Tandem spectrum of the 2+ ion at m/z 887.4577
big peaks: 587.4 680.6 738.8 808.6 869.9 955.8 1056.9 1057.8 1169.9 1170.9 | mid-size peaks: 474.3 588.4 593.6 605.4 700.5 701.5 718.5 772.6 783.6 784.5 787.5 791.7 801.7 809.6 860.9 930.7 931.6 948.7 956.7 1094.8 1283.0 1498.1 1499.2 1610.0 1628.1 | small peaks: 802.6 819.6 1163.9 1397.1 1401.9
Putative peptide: EM[+15.9949]TNLLTFQSGYLIK (almost certain)
Precursor mass error: -0.6 ppm; Explained intensity: 74%; Cleavages seen: 10 of 14; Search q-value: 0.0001; Protein match: Agglutinin domain-containing protein (SELMODRAFT_431850, D8TE00); Residues: 231-245; Residues whose order the peaks leave open: E1-M2, G11-Y12, L13-K15
Peak labels:
1056.9	y(9)+
1169.9	y(10)+
587.4	b(5)-H2O+
955.8	y(8)+
1057.8	y(9)+ isotope
808.6	y(7)+
1170.9	y(10)+ isotope
680.6	y(6)+
700.5	b(6)-H2O+
956.7	y(8)+ isotope
1498.1	y(13)+
801.7	b(7)-H2O+
1283.0	y(11)+
718.5	b(6)+
809.6	y(7)+ isotope
605.4	b(5)+
593.6	y(5)+
1610.0	b(14)-H2O+
1499.2	y(13)+ isotope
474.3	b(4)-H2O+
948.7	b(8)-H2O+
1094.8	b(9)+
1163.9	b(10)-H2O+
1401.9	b(12)+
819.6	b(7)+
1397.1	y(12)+

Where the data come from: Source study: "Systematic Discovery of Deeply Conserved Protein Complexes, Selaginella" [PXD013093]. The material is from Selaginella moellendorffii. Sample details: run type: fraction series; material: green tissue; extract: native protein extract, size exclusion chromatography; fraction: SEC fraction 26. Peptides were generated by digestion with trypsin. Acquisition was done on Orbitrap Fusion Lumos. Fragment m/z values are accurate only to about 0.5.